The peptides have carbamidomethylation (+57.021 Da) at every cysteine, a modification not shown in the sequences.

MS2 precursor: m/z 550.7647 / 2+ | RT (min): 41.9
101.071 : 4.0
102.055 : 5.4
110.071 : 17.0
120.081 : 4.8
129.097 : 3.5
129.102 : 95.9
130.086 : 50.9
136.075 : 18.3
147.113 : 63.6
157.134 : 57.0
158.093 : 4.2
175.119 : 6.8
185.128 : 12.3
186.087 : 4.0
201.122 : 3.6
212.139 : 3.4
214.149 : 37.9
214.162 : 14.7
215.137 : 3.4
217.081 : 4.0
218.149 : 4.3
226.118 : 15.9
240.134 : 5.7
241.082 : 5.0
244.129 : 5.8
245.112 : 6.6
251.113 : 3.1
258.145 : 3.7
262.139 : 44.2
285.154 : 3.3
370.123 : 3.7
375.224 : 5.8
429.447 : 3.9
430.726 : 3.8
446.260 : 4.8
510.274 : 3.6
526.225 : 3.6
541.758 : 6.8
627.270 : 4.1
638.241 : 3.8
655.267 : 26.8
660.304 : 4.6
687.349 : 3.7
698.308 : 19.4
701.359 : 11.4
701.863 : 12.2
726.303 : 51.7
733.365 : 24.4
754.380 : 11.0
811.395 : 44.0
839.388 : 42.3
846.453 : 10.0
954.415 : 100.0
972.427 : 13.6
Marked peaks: [(147.113, "y1"), (262.139, "y2"), (375.224, "y3"), (446.260, "y4"), (430.726, "y7 2+"), (241.082, "b2"), (370.123, "b3"), (526.225, "b4"), (655.267, "b5"), (726.303, "b6"), (839.388, "b7"), (954.415, "b8"), (129.102, "y1-H2O"), (130.086, "y1-NH3"), (244.129, "y2-H2O"), (245.112, "y2-NH3"), (638.241, "b5-NH3"), (627.270, "a5"), (698.308, "a6"), (811.395, "a7"), (541.758, "precursor-H2O 2+"), (157.134, "internal AL-CO"), (185.128, "internal AL"), (101.071, "imm Q"), (102.055, "imm E")]
ID: [Gln->pyro-Glu]-QEEREALDK (99%)
Mods: cyclisation to pyroglutamate on the N-terminus; Formula: C45H73N13O19; Error: +0.3 ppm; Residues whose order the peaks leave open: Q1-E2

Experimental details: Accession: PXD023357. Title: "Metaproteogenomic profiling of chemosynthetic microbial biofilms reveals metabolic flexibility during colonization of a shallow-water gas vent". The sample: organism: microbial mat metagenome (Epsilon- and Gammaproteobacteria); material: filamentous microbial biofilm; setting: shallow-water marine gas vent, about 3 m depth; extract: total protein, Laemmli buffer and urea, in-gel trypsin digest; method: label-free nanoLC-MS/MS, C18, Q Exactive HF, data-dependent acquisition. Protein digestion was performed with trypsin.